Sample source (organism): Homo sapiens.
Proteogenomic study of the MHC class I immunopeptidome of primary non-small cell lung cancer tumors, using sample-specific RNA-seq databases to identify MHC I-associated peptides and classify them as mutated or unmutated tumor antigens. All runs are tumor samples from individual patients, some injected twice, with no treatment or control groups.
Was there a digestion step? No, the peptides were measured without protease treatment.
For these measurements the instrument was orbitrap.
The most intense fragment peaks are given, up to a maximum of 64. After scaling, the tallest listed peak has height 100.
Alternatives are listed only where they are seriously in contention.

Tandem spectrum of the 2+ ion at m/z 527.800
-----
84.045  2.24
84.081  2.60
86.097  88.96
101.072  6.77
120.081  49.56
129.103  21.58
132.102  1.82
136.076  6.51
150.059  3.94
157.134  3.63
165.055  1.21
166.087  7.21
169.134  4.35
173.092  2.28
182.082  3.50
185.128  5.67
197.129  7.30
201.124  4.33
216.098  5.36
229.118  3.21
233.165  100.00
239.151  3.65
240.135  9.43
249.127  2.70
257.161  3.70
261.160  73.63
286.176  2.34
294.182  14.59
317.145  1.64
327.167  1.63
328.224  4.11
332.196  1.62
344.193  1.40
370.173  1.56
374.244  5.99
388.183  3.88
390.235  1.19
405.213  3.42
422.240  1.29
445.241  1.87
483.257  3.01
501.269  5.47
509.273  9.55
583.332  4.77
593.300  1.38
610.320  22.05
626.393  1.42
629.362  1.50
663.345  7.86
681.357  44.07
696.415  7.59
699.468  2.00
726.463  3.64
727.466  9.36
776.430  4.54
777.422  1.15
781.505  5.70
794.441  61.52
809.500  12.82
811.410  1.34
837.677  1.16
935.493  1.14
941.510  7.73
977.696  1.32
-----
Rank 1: LFIATSQKF [99%]
PTMs: none | Elemental formula: C51H79N11O13 | Calculated mass: 1053.5859 Da | Matched intensity: 79% | Protein match: Condensin-2 complex subunit H2 (NCAPH2, Q6IBW4) | Taxon: Homo sapiens | Residues the ladder does not order: none
Assignments:
imm. Q-NH3	84.045
imm. K-NH3	84.081
imm. L/I	86.097
imm. Q	101.072
imm. F	120.081
internal-IA-CO	157.134
y1	166.087
internal-AT	173.092
internal-IA	185.128
internal-SQ	216.098
a2	233.165
internal-QK	257.161
b2	261.160
internal-IAT	286.176
y2	294.182
internal-TSQ	317.145
internal-FIA	332.196
internal-SQK	344.193
b3	374.244
internal-ATSQ	388.183
y3-NH3	405.213
y3	422.240
internal-TSQK	445.241
y4	509.273
y5	610.320
y6-H2O	663.345
y6	681.357
y7-H2O	776.430
y7-NH3	777.422
y7	794.441
y8	941.510